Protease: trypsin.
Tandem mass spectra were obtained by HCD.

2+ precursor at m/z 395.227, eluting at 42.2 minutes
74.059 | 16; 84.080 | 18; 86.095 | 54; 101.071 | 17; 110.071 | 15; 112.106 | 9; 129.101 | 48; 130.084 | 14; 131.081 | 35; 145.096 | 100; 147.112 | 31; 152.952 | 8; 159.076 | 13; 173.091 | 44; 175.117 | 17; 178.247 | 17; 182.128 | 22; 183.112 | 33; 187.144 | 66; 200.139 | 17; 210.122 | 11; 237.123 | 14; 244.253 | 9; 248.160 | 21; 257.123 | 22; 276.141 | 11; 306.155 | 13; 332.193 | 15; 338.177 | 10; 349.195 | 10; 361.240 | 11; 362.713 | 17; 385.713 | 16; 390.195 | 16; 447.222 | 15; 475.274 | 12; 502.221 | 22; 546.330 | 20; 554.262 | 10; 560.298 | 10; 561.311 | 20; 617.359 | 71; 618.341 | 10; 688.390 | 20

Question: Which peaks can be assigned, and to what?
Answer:
y1 +K 147.112
y2 +T 248.160
y3 +L 361.240
y6 +AAN 617.359
y7 +A 688.390
b2 +TA 173.091
y1-H2O 129.101
y1-NH3 130.084
a1 74.059
a2 145.096
int(AAN) 257.123
imm. K-NH3 84.080
imm. L/I 86.095

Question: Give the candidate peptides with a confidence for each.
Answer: TAAANLTK (99%)

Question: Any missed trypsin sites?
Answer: It has none.

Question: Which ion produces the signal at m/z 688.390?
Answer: m/z 688.390 represents y7, namely the last 7 residues (AAANLTK), charge 1+.

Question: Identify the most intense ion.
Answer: m/z 145.096 is a2: the first 2 residues (TA), charge 1+, minus CO.